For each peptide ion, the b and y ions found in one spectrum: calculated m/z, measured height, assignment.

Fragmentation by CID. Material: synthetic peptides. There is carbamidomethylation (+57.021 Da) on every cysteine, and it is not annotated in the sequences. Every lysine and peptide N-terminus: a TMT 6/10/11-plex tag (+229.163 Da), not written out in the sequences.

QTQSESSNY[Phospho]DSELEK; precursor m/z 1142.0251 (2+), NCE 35
[1925.822] 60 y14
[1907.775] 130 b14
[1778.732] 40 b13
[1696.715] 100 y12
[1665.648] 50 b12
[1609.683] 20 y11
[1536.605] 20 b11
[1480.641] 230 y10
[1449.573] 410 b10
[1393.609] 100 y9
[1334.546] 60 b9
[1306.577] 50 y8
[1192.534] 50 y7
[1091.517] 90 b8
[977.474] 100 b7
[963.414] 20 y14^2
[949.504] 110 y6
[912.891] 10 y13^2
[890.442] 140 b6
[848.861] 20 y12^2
[834.477] 999 y5
[805.345] 30 y11^2
[803.410] 440 b5
[747.445] 60 y4
[674.367] 100 b4
[618.402] 200 y3
[587.335] 150 b3
[505.318] 120 y2
[459.276] 70 b2
[376.276] 220 y1
[358.229] 110 b1

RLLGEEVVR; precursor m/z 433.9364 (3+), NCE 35
[688.362] 10 y6
[612.439] 10 b3
[513.811] 30 b7^2
[502.298] 10 y4
[464.277] 170 b6^2
[401.227] 999 y7^2
[399.755] 30 b5^2
[386.271] 20 b1
[373.256] 60 y3
[274.187] 30 y2

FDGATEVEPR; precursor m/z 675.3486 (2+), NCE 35
[1175.578] 20 b9
[1078.525] 999 b8
[973.458] 100 y9
[949.483] 180 b7
[858.432] 440 y8
[850.414] 310 b6
[801.410] 20 y7
[730.373] 20 y6
[721.372] 50 b5
[629.325] 10 y5
[620.324] 60 b4
[549.287] 30 b3
[500.283] 220 y4
[492.266] 480 b2
[377.239] 60 b1
[365.690] 20 y6^2
[272.172] 719 y2

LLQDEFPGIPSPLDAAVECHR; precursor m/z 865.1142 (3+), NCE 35
[1426.778] 40 b11
[1351.642] 490 y12
[1254.590] 40 y11
[1242.693] 559 b9
[1167.557] 100 y10
[1129.609] 230 b8
[1126.044] 20 y20^2
[1070.505] 20 y9
[1069.502] 10 y19^2
[975.535] 549 b6
[957.421] 100 y8
[947.959] 70 y17^2
[883.438] 50 y16^2
[842.394] 90 y7
[828.466] 190 b5
[809.904] 380 y15^2
[771.357] 90 y6
[761.378] 10 y14^2
[732.867] 60 y13^2
[700.320] 140 y5
[699.424] 100 b4
[676.325] 999 y12^2
[627.798] 20 y11^2
[601.251] 110 y4
[584.397] 400 b3
[479.214] 30 y8^2
[472.209] 50 y3
[456.338] 20 b2
[421.701] 60 y7^2
[343.254] 30 b1
[312.178] 10 y2

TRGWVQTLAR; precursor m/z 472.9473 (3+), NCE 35
[1058.594] 34 b7
[957.547] 17 b6
[930.516] 86 y8
[873.494] 52 y7
[829.488] 34 b5
[730.420] 34 b4
[687.415] 190 y6
[621.861] 999 b9^2
[588.346] 810 y5
[586.343] 999 b8^2
[544.340] 69 b3
[543.812] 52 y9^2
[529.801] 861 b7^2
[487.319] 17 b2
[479.277] 327 b6^2
[465.761] 86 y8^2
[460.288] 706 y4
[437.251] 69 y7^2
[415.248] 207 b5^2
[365.714] 103 b4^2
[359.240] 207 y3
[331.218] 52 b1
[272.674] 103 b3^2
[246.156] 103 y2
[244.163] 224 b2^2
[230.648] 190 y4^2
[175.119] 396 y1